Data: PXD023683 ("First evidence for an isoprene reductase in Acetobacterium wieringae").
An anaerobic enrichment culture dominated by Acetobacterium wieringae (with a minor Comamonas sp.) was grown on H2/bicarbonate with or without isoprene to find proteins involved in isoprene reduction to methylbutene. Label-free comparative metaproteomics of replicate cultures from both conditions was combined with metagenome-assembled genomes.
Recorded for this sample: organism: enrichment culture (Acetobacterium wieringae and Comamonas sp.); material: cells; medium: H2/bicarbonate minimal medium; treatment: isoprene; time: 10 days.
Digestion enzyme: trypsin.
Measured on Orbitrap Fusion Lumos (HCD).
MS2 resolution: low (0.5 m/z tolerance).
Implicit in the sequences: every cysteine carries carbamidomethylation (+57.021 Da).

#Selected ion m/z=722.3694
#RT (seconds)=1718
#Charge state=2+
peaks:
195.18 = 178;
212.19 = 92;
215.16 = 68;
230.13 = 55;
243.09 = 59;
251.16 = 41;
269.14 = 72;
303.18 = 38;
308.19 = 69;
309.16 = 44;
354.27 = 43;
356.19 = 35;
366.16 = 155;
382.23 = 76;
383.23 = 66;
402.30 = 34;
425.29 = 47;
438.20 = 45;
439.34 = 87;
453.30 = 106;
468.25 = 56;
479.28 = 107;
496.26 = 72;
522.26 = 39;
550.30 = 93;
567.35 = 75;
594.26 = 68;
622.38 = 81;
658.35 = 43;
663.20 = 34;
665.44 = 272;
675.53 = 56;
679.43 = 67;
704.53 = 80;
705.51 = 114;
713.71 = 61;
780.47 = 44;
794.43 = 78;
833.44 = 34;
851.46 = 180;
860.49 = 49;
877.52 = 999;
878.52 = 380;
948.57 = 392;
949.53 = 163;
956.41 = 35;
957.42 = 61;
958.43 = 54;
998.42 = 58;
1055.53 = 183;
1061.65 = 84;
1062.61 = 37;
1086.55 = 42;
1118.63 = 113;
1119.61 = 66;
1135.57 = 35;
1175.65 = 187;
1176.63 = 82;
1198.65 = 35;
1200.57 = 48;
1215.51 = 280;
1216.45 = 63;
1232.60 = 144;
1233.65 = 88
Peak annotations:
303.18 y(3)+
402.30 y(4)+
622.38 y(6)+
679.43 y(7)+
780.47 y(8)+
877.52 y(9)+
439.34 y(9)++
948.57 y(10)+
1061.65 y(11)+
1118.63 y(12)+
1175.65 y(13)+
1232.60 y(14)+
665.44 y(15)++
212.19 b(2)+
269.14 b(3)+
383.23 b(5)+
496.26 b(6)+
567.35 b(7)+
215.16 y(2)-NH3+
860.49 y(9)-NH3+
195.18 b(2)-NH3+
251.16 b(3)-H2O+
308.19 b(4)-H2O+
366.16 b(5)-NH3+
479.28 b(6)-NH3+
550.30 b(7)-NH3+
468.25 a(6)+
794.43 a(10)+
851.46 a(11)+
878.52 y(9)+ M+1
949.53 y(10)+ M+1
1062.61 y(11)+ M+1
1119.61 y(12)+ M+1
1176.63 y(13)+ M+1
1233.65 y(14)+ M+1
Suggested sequence: NPGGGLAPTGGYVAGR
Chance of being right: 99%
Modified residues: none | Calculated mass: 1442.7266 Da | Precursor mass error: -1.6 ppm | Bond coverage: 12 of 15 | Measured neutral mass: 1442.724 Da